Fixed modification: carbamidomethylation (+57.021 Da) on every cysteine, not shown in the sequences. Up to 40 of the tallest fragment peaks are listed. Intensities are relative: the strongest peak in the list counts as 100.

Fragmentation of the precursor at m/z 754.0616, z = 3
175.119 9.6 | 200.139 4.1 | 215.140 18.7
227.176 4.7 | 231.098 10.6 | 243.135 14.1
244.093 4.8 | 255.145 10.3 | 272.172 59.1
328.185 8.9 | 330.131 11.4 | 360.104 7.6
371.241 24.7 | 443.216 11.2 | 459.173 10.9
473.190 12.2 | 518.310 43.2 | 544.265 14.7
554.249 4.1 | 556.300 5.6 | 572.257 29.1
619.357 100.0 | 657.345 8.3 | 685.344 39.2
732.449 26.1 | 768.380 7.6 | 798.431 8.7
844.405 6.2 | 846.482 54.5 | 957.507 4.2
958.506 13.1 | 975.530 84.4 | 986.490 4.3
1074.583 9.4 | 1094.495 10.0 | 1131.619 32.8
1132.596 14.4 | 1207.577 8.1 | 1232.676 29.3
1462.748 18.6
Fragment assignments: 175.119 -> y1 | 215.140 -> a2 | 227.176 -> int(LI) | 231.098 -> int(TE) | 243.135 -> b2 | 244.093 -> int(EN) | 255.145 -> y2-NH3 | 272.172 -> y2 | 328.185 -> int(DVL) | 330.131 -> int(DDV) | 360.104 -> int(EDD) | 371.241 -> y3 | 443.216 -> int(DDVL) | 459.173 -> int(EDDV) | 473.190 -> b4 | 518.310 -> y4 | 544.265 -> a5 | 554.249 -> b5-H2O | 572.257 -> b5 | 619.357 -> y5 | 657.345 -> a6 | 685.344 -> b6 | 732.449 -> y6 | 798.431 -> b7 | 846.482 -> y7 | 957.507 -> y8-H2O | 958.506 -> y8-NH3 | 975.530 -> y8 | 1074.583 -> y9 | 1131.619 -> y10 | 1232.676 -> y11 | 1462.748 -> y13
First choice: IEDDVLITETGVENLTFVPR [99%]
Mods: none; Calculated mass: 2259.1634 Da; Explained intensity: 92%; Bonds covered: 16 of 19; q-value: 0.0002; Protein match: Xaa-Pro dipeptidase (LOC113496035, A0A7E5VRI6); Species: Trichoplusia ni; Observed mass: 2259.163 Da

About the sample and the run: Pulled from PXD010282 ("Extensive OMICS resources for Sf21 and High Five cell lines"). Species listed for the study: Spodoptera frugiperda and Trichoplusia ni. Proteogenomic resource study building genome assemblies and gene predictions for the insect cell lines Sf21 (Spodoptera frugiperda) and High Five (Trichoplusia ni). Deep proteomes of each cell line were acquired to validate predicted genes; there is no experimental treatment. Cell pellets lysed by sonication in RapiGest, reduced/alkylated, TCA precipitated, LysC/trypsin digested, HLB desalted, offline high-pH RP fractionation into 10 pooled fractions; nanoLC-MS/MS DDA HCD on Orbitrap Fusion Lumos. Sample details: strain: High Five; material: cells; extract: tryptic peptides, high pH reversed-phase prefractionated; method: MaxQuant Andromeda peak list, HCD FTMS. Protein digestion was performed with trypsin. Fragments with a clear isotope pattern were recalculated as singly charged ions.